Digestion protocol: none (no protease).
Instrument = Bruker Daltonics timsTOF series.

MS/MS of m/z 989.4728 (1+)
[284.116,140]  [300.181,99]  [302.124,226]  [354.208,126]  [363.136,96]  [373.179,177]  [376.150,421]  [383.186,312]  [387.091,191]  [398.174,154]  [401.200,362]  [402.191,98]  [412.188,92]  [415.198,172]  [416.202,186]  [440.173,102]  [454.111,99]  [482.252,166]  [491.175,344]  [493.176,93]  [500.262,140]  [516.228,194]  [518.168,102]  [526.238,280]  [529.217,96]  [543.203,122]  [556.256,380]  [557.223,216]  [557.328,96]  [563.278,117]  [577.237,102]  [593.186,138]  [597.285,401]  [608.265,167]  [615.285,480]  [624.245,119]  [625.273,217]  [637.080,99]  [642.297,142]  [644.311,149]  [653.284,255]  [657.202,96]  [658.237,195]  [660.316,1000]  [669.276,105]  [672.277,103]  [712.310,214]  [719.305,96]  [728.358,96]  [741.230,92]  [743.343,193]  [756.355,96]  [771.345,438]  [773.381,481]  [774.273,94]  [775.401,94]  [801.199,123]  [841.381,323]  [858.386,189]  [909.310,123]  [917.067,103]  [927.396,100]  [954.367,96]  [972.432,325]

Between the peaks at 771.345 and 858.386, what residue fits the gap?
The distance between the peaks is 87.041, which fits the residue mass of serine (S), 87.032.

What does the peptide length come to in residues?
Number of residues: 9.

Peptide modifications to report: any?
The answer is no.

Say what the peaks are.
563.278 y5, 660.316 y6, 773.381 y7, 556.256 b5, 771.345 b7, 858.386 b8, 416.202 y4-H2O, 642.297 y6-H2O, 756.355 y7-NH3, 653.284 b6-NH3, 841.381 b8-NH3, 743.343 a7, 972.432 prec-NH3, 529.217 internal-PENTS

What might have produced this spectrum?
{"SELPENTSL": "99%"}
Probable co-eluting peptide: AETVVDPEM (1+, m/z 990.44): 376.150 y3, 401.200 b4, 491.175 y4, 500.262 b5, 615.285 b6